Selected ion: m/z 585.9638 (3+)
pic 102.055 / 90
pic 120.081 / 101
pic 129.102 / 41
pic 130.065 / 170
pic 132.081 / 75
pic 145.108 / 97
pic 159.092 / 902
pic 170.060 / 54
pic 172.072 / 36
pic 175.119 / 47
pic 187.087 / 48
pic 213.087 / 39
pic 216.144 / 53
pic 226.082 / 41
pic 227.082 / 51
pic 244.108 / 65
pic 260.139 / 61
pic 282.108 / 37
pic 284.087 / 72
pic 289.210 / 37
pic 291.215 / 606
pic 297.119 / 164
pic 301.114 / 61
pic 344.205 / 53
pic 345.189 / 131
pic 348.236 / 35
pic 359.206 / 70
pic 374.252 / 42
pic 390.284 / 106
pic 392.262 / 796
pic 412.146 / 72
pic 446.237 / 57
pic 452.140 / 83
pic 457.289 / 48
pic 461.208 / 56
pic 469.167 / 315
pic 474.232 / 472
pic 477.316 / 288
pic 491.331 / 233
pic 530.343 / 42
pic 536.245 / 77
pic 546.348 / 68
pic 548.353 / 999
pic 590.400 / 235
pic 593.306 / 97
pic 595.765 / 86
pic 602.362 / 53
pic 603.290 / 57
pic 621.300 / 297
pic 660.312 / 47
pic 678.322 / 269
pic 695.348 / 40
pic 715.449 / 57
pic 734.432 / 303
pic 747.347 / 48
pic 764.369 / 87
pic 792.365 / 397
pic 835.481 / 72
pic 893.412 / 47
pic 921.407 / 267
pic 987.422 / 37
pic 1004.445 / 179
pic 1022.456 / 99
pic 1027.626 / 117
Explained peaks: 102.06 Imm-E | 120.08 Imm-F | 145.11 cleaved tag | 159.09 Imm-W | 172.07 int GN | 216.14 b1 | 244.11 int WG | 291.22 y1 | 301.11 int GNE | 345.19 b2 | 359.21 y5-17^2 | 374.25 y2-18 | 392.26 y2 | 446.24 a3 | 474.23 b3 | 491.33 y3 | 530.34 y4-18 | 548.35 y4 | 593.31 a4 | 603.29 b4-18 | 621.30 b4 | 660.31 b5-18 | 678.32 b5 | 734.43 y5 | 764.37 a6 | 792.37 b6 | 835.48 y6 | 893.41 a7 | 921.41 b7 | 1004.45 b8-18 | 1022.46 b8
Potential peptides:
- [iTRAQ4plex]-AEEFGNETWGVTK[iTRAQ4plex] - 0.99
Calculated mass: 1754.8719 Da
Bond coverage: 12 of 12
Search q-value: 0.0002
Protein: Calreticulin (Calr, P14211)
Residues: 339-351
Measured neutral mass: 1754.870 Da
Cleavage: one end was not made by the enzyme
Residues the ladder does not order: none

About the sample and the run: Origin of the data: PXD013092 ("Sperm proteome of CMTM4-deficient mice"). Species sampled: Mus musculus. Cmtm4 knockout mice made by CRISPR-Cas9 show male infertility. Sperm proteins from pooled knockout and wild-type mice were compared by iTRAQ-labelled quantitative proteomics. Experimental condition: material: sperm; itraq mix: Cmtm4 knockout and wild type. Digestion was done with trypsin. The spectra were recorded on Q Exactive.